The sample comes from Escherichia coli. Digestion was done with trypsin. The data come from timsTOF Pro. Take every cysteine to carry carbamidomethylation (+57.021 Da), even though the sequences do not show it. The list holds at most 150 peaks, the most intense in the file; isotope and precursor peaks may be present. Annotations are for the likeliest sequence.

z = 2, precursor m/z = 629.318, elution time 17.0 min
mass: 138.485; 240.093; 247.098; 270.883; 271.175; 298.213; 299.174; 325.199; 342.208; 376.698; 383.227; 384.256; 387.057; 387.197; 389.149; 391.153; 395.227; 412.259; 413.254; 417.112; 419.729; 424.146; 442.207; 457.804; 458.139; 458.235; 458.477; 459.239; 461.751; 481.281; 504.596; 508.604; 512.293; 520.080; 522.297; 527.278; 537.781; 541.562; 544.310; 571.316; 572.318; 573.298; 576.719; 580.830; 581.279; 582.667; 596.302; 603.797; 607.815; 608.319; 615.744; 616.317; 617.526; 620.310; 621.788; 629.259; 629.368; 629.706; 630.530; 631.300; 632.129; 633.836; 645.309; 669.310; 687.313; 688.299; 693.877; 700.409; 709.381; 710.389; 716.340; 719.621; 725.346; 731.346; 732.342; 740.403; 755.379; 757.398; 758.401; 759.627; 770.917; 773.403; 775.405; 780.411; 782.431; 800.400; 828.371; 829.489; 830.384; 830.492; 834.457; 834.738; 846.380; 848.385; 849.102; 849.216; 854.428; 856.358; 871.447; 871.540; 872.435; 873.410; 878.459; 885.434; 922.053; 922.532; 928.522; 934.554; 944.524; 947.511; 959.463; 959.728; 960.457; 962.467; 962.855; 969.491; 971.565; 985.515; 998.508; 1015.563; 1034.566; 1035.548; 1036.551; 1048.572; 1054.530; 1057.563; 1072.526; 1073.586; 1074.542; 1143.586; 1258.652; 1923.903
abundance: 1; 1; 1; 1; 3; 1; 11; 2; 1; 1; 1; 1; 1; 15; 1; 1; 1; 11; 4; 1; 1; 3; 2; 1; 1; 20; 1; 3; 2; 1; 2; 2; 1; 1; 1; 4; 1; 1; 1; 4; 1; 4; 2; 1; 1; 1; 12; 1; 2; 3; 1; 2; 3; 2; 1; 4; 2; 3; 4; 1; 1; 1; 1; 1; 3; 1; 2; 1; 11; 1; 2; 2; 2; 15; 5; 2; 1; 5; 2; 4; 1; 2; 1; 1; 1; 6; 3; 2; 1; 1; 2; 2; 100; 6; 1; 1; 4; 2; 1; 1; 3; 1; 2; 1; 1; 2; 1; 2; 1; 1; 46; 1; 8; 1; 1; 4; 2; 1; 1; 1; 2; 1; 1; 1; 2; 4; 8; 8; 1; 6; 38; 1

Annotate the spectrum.
271.175 is a3 | 298.213 is int ALI | 299.174 is b3 | 387.197 is y3 | 389.149 is int IDC | 412.259 is b4 | 458.235 is y4 | 459.239 is y4 iso1 | 527.278 is b5 | 571.316 is y5 | 572.318 is y5 iso1 | 620.310 is precursor-H2O^2+ | 669.310 is b6-H2O | 687.313 is b6 | 731.346 is y6 | 800.400 is b7 | 828.371 is y7-H2O | 846.380 is y7 | 871.447 is b8 | 959.463 is y8 | 1054.530 is y9-H2O | 1072.526 is y9 | 1143.586 is y10

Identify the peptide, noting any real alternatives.
- (carb)-AALIDCLAPDR (0.85)

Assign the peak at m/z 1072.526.
m/z 1072.526 is due to y9, that is, the last 9 residues (LIDCLAPDR), charge 1+.

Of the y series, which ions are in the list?
y3, y4, y5, y6, y7, y8, y9 and y10.

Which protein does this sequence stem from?
Outer membrane protein A (ompA, P0A911), residues 318 to 328.